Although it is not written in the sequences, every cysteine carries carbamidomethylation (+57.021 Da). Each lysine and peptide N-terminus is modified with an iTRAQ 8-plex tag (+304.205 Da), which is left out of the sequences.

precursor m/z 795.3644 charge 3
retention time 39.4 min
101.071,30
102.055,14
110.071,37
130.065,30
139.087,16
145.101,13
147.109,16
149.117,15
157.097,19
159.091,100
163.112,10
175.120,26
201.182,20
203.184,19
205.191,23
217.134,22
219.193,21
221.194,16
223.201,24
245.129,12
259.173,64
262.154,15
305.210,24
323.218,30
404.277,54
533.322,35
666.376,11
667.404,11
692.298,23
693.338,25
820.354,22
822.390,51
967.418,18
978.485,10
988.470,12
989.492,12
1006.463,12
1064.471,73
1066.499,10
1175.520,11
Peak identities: 175.120 is y1 | 692.298 is y5 | 820.354 is y6 | 967.418 is y7 | 1064.471 is y8 | 404.277 is b1 | 533.322 is b2 | 822.390 is b4 | 1006.463 is b6 | 1175.520 is y9-NH3 | 988.470 is b6-H2O | 978.485 is a6 | 217.134 is int. PF-CO | 245.129 is int. PF | 101.071 is imm Q | 102.055 is imm E | 110.071 is imm H | 159.091 is imm W | 305.210 is whole tag
Proposed sequence: VECEPSWQPFQGHCYR
Probability correct: 99%
Modified residues: only the fixed ones; Chemical formula: C98[13C]7H150N29[15N]O30S2; Monoisotopic mass: 2383.0781 Da; Precursor mass error: -2.8 ppm; Bonds covered: 9 of 15; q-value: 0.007; Precursor neutral mass: 2383.071 Da; Stretches of unproven order: C3-E4, P5-S6, W7-Q8, G12-Y15

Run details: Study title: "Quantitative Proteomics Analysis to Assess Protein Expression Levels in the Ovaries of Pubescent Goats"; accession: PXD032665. The sample material stems from Capra hircus. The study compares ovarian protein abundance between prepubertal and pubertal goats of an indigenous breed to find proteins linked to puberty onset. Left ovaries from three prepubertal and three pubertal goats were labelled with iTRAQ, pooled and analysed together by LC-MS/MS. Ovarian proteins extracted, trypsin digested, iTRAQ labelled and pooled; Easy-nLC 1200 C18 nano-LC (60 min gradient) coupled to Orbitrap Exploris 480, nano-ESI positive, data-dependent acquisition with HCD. Conditions of this sample: strain: Anhui white goat; material: ovary; itraq mix: prepubertal and pubertal ovaries. The protease used was trypsin.